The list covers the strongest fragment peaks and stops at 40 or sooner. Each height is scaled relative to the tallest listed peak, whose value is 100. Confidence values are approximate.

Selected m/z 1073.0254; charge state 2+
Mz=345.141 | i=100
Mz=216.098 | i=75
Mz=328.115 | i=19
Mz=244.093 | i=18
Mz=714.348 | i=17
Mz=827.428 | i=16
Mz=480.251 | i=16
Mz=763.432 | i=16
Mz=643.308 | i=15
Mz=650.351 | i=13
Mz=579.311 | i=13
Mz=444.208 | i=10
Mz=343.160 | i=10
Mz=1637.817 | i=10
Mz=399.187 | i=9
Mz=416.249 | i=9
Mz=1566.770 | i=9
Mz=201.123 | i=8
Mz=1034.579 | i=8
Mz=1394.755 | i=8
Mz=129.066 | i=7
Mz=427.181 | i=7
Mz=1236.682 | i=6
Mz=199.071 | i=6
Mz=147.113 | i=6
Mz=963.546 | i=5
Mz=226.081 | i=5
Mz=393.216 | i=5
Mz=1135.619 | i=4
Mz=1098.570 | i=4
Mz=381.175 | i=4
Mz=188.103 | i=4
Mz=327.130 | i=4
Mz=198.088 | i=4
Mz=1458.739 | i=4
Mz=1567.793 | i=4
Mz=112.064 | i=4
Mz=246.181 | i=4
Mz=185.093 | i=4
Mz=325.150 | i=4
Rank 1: TNEVAGDGTTTATVLAYSM(+15.99)VK - 99%
Modified residues: oxidation on M19
Monoisotopic mass: 2144.0307 Da
Assignments: 147.113 y1+, 246.181 y2+, 393.216 y3+, 480.251 y4+, 643.308 y5+, 714.348 y6+, 827.428 y7+, 1098.570 y10+, 1458.739 y14+, 216.098 b2+, 345.141 b3+, 444.208 b4+, 416.249 y4-CH4SO+, 579.311 y5-CH4SO+, 650.351 y6-CH4SO+, 763.432 y7-CH4SO+, 963.546 y9-CH4SO+, 1236.682 y12-CH4SO+, 1394.755 y14-CH4SO+, 198.088 b2-H2O+, 199.071 b2-NH3+, 327.130 b3-H2O+, 328.115 b3-NH3+, 427.181 b4-NH3+, 188.103 a2+, 129.066 internal AG, 201.123 internal TV, 226.081 internal NE-H2O, 244.093 internal NE, 325.150 internal NEV-H2O, 343.160 internal NEV

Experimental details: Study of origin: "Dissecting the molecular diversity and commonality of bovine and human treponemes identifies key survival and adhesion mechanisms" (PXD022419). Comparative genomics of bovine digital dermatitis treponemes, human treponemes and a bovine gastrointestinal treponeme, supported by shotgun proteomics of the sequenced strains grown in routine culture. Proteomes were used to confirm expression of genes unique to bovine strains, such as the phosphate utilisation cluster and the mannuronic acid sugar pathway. The sample: organism: Treponema pedis; material: cell pellet. The peptides come from proteins digested with trypsin. The spectra were recorded on Q Exactive.